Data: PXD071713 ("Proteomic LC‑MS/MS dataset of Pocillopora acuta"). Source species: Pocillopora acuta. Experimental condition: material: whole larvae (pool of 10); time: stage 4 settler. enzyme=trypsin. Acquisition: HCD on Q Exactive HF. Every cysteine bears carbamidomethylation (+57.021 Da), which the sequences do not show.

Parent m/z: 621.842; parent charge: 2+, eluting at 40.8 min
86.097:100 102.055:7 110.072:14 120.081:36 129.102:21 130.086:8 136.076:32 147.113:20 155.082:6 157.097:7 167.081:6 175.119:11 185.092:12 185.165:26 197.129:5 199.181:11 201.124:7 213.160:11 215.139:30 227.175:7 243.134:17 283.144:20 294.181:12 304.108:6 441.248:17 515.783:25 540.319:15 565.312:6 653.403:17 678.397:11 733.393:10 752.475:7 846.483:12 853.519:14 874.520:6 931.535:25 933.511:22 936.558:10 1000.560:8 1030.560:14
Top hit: IEM[+15.9949]TVIVFFK [confident]
Mods: oxidation on M3
Calculated monoisotopic mass: 1241.6730 Da
Cleavages seen: 8 of 9
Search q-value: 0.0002
Observed mass: 1241.669 Da
Explained peaks:
  86.097 immonium L/I
  120.081 immonium F
  215.139 a2
  185.165 int. VI-CO
  129.102 y1-H2O
  147.113 y1
  243.134 b2
  653.403 y5
  441.248 y3
  540.319 y4
  853.519 y7
  294.181 y2
  213.160 int. VI
  936.558 y8-CH4SO
  130.086 y1-NH3
  1000.560 y8
  201.124 int. TV
  102.055 immonium E
  752.475 y6